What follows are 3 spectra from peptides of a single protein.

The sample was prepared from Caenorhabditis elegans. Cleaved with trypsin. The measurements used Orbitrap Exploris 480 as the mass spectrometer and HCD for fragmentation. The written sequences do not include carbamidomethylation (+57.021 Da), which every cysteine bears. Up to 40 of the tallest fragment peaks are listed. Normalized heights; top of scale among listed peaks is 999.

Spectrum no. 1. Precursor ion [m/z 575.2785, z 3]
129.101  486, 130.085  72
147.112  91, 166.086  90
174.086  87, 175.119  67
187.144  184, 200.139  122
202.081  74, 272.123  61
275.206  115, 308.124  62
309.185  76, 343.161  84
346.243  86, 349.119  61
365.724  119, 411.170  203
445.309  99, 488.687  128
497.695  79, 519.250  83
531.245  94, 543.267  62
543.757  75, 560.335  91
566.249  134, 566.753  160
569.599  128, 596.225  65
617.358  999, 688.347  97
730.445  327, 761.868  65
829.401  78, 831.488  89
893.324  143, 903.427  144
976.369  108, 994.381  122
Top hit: NSM[+15.9949]KEDGDTLGDVAKK
Reliability: 99%
Other possibilities: none found
Fragment matches: 617.358 (y6) | 129.101 (y1-H2O) | 730.445 (y7) | 893.324 (b8) | 569.599 (prec-NH3(3+)) | 488.687 (b9-H2O(2+)) | 994.381 (b9) | 200.139 (AK internal) | 365.724 (y7(2+)) | 275.206 (y2) | 976.369 (b9-H2O) | 445.309 (y4) | 688.347 (y13(2+)) | 560.335 (y5) | 147.112 (y1) | 831.488 (y8) | 174.086 (a2) | 346.243 (y3) | 343.161 (GDVA internal) | 497.695 (b9(2+)) | 309.185 (y6(2+)) | 202.081 (b2) | 130.085 (y1-NH3) | 761.868 (y14(2+)) | 349.119 (b3) | 272.123 (GDV internal)

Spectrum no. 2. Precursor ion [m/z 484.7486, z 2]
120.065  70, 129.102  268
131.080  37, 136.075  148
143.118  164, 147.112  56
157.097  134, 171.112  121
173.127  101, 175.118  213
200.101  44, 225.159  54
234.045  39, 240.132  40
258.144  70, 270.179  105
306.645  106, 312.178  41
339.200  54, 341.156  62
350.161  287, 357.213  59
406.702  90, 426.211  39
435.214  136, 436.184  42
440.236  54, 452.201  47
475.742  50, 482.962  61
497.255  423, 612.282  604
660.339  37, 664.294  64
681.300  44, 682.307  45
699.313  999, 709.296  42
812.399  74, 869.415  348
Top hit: VGLSDGGAHR
Reliability: 99%
Other possibilities: none found
Fragment matches: 699.313 (y7) | 612.282 (y6) | 497.255 (y5) | 869.415 (y9) | 350.161 (y7(2+)) | 129.102 (a2) | 175.118 (y1) | 143.118 (GL-CO internal) | 435.214 (y9(2+)) | 157.097 (b2) | 171.112 (GL internal) | 306.645 (y6(2+)) | 270.179 (b3) | 406.702 (y8(2+)) | 812.399 (y8) | 258.144 (GLS internal) | 341.156 (y7-H2O(2+)) | 357.213 (b4) | 339.200 (b4-H2O) | 440.236 (y4) | 475.742 (prec-H2O(2+)) | 681.300 (y7-H2O) | 312.178 (y2) | 240.132 (GLS-H2O internal) | 426.211 (y9-H2O(2+))

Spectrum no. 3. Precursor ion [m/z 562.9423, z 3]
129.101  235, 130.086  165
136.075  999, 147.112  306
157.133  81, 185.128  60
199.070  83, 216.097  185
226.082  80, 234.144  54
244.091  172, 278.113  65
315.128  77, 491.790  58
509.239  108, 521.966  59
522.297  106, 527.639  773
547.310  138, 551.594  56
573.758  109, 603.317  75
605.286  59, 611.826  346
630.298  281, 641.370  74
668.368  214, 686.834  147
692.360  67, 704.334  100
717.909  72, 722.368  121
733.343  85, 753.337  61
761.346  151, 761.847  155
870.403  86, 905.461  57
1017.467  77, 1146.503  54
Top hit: NEAILEFHQNEQSK
Reliability: 99%
Other possibilities: none found
Fragment matches: 147.112 (y1) | 630.298 (y10(2+)) | 129.101 (y1-H2O) | 216.097 (a2) | 244.091 (b2) | 130.086 (y1-NH3) | 761.847 (b13-H2O(2+)) | 722.368 (y12(2+)) | 573.758 (y9(2+)) | 509.239 (y8(2+)) | 870.403 (y7) | 733.343 (y6) | 226.082 (b2-H2O) | 1017.467 (y8) | 315.128 (b3) | 605.286 (y5) | 1146.503 (y9) | 234.144 (y2)

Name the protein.
FACT complex subunit ssrp1-B (hmg-3, O01683).

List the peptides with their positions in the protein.
VGLSDGGAHR (63-72), NEAILEFHQNEQSK (143-156), NSMKEDGDTLGDVAKK (577-592).

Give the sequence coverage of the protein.
They cover 6% of the protein, 40 of its 689 residues.